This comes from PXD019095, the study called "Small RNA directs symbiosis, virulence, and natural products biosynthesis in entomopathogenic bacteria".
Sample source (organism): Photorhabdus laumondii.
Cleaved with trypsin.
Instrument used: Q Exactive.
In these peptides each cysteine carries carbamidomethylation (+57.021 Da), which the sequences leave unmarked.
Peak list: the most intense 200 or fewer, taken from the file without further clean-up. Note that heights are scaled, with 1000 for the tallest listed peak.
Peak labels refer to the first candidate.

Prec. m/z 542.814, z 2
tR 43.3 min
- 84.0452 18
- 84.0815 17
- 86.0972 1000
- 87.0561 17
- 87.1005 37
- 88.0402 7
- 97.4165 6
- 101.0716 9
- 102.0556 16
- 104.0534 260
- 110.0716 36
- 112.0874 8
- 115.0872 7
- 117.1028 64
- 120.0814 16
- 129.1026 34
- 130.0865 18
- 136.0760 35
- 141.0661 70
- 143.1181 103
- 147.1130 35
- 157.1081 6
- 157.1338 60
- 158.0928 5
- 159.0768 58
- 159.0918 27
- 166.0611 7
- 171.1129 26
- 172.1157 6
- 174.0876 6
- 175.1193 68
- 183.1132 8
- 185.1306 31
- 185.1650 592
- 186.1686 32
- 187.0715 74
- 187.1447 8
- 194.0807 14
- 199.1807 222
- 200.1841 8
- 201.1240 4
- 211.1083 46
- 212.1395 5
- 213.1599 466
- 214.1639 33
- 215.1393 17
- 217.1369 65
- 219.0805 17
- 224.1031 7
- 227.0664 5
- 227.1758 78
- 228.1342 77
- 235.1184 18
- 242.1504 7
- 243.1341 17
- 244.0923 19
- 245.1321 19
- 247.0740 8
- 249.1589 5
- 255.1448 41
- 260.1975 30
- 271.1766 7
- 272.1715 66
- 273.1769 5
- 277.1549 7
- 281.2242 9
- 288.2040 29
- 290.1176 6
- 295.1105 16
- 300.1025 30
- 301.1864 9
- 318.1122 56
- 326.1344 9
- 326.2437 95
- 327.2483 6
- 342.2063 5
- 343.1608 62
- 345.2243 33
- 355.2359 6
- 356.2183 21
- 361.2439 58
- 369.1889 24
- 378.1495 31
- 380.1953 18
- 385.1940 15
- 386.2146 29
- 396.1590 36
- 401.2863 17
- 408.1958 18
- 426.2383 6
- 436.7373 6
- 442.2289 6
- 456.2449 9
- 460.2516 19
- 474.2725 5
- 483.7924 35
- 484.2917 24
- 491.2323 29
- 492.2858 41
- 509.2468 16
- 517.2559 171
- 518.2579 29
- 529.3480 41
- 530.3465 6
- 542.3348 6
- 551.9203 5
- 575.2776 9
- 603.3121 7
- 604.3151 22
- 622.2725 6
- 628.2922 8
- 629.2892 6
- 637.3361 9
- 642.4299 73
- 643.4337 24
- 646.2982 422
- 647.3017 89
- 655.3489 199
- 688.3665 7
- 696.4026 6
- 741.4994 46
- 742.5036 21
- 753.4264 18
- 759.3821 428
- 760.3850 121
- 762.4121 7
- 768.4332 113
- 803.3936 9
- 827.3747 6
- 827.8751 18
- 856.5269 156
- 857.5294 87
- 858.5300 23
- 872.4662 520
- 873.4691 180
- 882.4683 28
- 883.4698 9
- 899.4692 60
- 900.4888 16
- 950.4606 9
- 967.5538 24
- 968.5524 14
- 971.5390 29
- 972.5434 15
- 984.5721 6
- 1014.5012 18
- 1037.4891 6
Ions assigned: 175.1193 y1, 272.1715 y2, 386.2146 y3, 517.2559 y4, 646.2982 y5, 759.3821 y6, 380.1953 y6++, 872.4662 y7, 436.7373 y7++, 971.5390 y8, 213.1599 b2, 326.2437 b3, 157.1081 y1-H2O, 158.0928 y1-NH3, 255.1448 y2-NH3, 369.1889 y3-NH3, 628.2922 y5-H2O, 185.1650 a2, 199.1807 int II-CO, 215.1393 int IE-CO, 227.1758 int II, 243.1341 int IE, 356.2183 int IIE, 84.0452 E-H2O immonium, 86.0972 L/I immonium, 87.0561 N immonium, 102.0556 E immonium, 104.0534 M immonium, 112.0874 R-NH3 immonium, 87.1005 L/I immonium isotope, 186.1686 a2 isotope, 200.1841 int II-CO isotope, 214.1639 b2 isotope, 273.1769 y2 isotope, 327.2483 b3 isotope, 518.2579 y4 isotope, 629.2892 y5-H2O isotope, 647.3017 y5 isotope, 760.3850 y6 isotope, 873.4691 y7 isotope, 972.5434 y8 isotope
Candidate: LVIIEMNPR, probability 99%
Calculated monoisotopic mass: 1083.6111 Da; Backbone bonds with an ion: 8 of 8; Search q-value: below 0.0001; From protein: Carbamoyl phosphate synthase large chain (carB, A0A6L9JNM4); Species: Photorhabdus laumondii; Observed mass: 1083.613 Da; Order taken from the database: none
Another precursor seems to contribute: VQDVIQIIR, 2+, precursor 542.33. Ions: 228.1342 b2, 288.2040 y2, 343.1608 b3, 401.2863 y3, 442.2289 b4, 529.3480 y4, 642.4299 y5, 741.4994 y6, 856.5269 y7, 984.5721 y8